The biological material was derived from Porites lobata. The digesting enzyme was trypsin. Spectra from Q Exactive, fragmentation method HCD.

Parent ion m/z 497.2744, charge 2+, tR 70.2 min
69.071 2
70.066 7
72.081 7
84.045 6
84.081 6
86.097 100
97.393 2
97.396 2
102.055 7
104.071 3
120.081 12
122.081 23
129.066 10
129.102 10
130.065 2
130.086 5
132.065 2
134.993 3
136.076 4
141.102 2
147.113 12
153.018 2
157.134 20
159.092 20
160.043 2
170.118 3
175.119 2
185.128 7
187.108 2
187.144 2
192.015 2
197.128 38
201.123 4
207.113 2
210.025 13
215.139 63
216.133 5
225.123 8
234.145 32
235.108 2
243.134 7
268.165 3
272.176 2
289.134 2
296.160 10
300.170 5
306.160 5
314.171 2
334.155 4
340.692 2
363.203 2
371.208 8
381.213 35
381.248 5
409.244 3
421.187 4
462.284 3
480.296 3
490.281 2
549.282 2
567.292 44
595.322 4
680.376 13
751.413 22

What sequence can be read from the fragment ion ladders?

With m/z 497.2744 and charge 2+, the precursor has a neutral mass of 992.534 Da.

Beginning at water plus a proton (19.018), read the y ions from the C-terminus:
y1 147.113: +128.095 = K
y2 234.145: +87.032 = S
y3 381.213: +147.068 = F
y4 567.292: +186.079 = W
y5 680.376: +113.084 = L/I
y6 751.413: +71.037 = A
Spacing between the final y ion and MH+: 242.13 = possibly E + L/I, or K + N

b ions read from the N-terminal end; the starting point is a proton (1.007):
b2 243.134: +242.127 = possibly E + L/I, or K + N
b3 314.171: +71.037 = A

Putting the steps together: (242.127 Da)ALWFSK. This is not a full sequence. L is written for L/I.

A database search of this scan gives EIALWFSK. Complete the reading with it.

EI accounts for the 242.127 gap (calc. 242.127).
Total: 992.533 Da calculated, 992.534 Da from the precursor.

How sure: 0.99
Labelled peaks: 147.113 y1 +K; 234.145 y2 +S; 381.213 y3 +F; 567.292 y4 +W; 680.376 y5 +L; 340.692 y5^2+; 751.413 y6 +A; 243.134 b2 +EI; 314.171 b3 +A; 129.102 y1-H2O; 130.086 y1-NH3; 216.133 y2-H2O; 363.203 y3-H2O; 549.282 y4-H2O; 225.123 b2-H2O; 296.160 b3-H2O; 409.244 b4-H2O; 595.322 b5-H2O; 102.055 a1; 215.139 a2; 157.134 internal-IA-CO; 185.128 internal-IA; 207.113 internal-FS-CO; 235.108 internal-FS; 272.176 internal-LW-CO; 300.170 internal-LW; 306.160 internal-WF-CO; 334.155 internal-WF; 371.208 internal-ALW; 421.187 internal-WFS; 84.045 Imm-E-H2O; 84.081 Imm-K-NH3; 86.097 Imm-L/I; 120.081 Imm-F; 159.092 Imm-W